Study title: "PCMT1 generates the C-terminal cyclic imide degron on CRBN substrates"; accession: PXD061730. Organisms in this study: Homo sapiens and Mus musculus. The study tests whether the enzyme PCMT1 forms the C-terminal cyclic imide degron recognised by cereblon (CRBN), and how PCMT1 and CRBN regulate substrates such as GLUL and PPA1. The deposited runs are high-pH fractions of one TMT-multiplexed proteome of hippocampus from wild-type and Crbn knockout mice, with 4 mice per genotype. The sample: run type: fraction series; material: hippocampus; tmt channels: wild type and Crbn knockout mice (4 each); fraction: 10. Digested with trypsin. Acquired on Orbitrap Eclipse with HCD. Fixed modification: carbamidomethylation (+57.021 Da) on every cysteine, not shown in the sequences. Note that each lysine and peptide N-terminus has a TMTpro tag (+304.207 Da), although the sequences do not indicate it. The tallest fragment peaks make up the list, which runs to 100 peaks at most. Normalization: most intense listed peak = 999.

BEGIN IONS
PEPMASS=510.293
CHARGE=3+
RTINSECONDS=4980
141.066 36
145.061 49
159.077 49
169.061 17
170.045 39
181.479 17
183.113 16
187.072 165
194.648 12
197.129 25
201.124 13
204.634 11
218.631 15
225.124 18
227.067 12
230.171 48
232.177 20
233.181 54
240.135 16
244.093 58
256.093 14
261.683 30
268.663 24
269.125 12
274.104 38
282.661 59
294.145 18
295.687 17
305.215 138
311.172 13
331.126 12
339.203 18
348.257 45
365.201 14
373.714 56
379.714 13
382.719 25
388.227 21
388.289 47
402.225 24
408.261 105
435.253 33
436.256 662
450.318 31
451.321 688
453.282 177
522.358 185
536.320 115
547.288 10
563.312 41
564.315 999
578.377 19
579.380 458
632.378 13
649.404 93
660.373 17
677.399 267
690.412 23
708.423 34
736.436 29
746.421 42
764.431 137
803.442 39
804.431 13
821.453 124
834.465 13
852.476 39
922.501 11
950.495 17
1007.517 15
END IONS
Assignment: MQLSGEGAK, 0.99
Mods: only the fixed ones; Monoisotopic mass: 1527.8576 Da; Share of listed intensity explained: 82%; Neutral mass: 1527.857 Da
Annotation:
ion	m/z
b2	564.315
y1	451.321
b1	436.256
y3	579.380
b3	677.399
y2	522.358
int. GE	187.072
intact tag	305.215
b4	764.431
b5	821.453
a2	536.320
a1	408.261
a3	649.404
int. GEG	244.093
int. GE-CO	159.077
int. SG	145.061
b4-H2O	746.421
y6	852.476
b5-H2O	803.442
int. SGE	274.104
y4	708.423
y2++	261.683
a4	736.436
y4-H2O	690.412
b6	950.495
b3-NH3	660.373
int. GE-H2O	169.061
int. LS-H2O	183.113
b7	1007.517
int. SGE-H2O	256.093
b5-NH3	804.431
int. LS	201.124
y6-H2O	834.465
int. SGEG	331.126
a6	922.501
b2-NH3	547.288